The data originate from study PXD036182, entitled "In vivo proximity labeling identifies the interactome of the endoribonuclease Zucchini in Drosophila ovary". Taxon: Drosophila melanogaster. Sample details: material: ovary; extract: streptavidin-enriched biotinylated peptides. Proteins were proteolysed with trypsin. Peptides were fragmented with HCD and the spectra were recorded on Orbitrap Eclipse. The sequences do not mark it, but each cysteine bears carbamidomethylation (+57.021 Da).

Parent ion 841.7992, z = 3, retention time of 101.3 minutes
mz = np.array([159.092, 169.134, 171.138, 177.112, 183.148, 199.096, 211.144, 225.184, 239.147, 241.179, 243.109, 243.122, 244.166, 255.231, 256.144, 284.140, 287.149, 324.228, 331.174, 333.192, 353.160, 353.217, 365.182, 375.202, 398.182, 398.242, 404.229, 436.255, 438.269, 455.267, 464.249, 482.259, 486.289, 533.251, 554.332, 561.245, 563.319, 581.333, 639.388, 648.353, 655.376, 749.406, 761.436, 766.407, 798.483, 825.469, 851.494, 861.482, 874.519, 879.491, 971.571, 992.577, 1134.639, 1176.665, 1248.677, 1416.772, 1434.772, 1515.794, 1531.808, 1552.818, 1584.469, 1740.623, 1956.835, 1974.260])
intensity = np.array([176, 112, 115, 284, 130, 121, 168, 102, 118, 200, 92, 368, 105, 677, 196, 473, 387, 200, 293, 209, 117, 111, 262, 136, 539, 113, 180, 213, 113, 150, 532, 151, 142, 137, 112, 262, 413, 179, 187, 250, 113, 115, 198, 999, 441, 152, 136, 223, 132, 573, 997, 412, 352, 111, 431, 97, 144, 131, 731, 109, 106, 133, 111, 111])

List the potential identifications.
EPVGVVGQIIPWNYPLLMLAWK (almost certain)

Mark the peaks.
159.092 imm(W)
183.148 internal IP-CO
211.144 internal IP
256.144 internal PW-CO
284.140 internal PW
324.228 internal IIP
333.192 y2+
353.217 internal PVGV
365.182 b4-H2O+
398.182 internal PWN
398.242 internal VGQI
404.229 y3+
455.267 internal PLLM
464.249 b5-H2O+
482.259 b5+
486.289 y8++
561.245 internal PWNY
563.319 b6-H2O+
581.333 b6+
639.388 internal PLLMLA
648.353 y5+
761.436 y6+
766.407 b8+
851.494 a9+
861.482 b9-H2O+
874.519 y7+
879.491 b9+
971.571 y8+
992.577 b10+
1134.639 y9+
1248.677 y10+
1531.808 y12+
1552.818 b14+

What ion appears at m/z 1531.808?
m/z 1531.808 represents y12+, namely the last 12 residues (PWNYPLLMLAWK), charge 1+.

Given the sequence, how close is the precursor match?
The calculated m/z equals 841.7993; accordingly, the error equals -0.1 ppm.

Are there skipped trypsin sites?
Count: 0.